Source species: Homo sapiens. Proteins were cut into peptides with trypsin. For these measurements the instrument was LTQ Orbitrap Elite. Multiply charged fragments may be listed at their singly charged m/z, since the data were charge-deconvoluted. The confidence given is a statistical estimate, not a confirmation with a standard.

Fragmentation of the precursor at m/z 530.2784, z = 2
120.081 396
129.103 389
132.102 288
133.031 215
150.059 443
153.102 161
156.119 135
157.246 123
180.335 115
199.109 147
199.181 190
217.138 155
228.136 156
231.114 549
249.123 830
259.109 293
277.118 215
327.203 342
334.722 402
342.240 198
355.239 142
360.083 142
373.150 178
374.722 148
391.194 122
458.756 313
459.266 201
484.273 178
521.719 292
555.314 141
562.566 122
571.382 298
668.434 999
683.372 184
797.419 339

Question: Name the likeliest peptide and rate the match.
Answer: ILQEAQNLM
Reliability: 99%

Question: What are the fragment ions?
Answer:
mz,ion
150.059,y1
355.239,b3
484.273,b4
555.314,b5
683.372,b6
797.419,b7
199.181,a2

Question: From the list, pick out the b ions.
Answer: b3, b4, b5, b6 and b7.

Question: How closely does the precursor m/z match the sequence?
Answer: The theoretical m/z is 530.2788, which gives an error of -0.7 ppm.

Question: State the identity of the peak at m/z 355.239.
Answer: The m/z 355.239 peak is b3, meaning the first 3 residues (ILQ), charge 1+.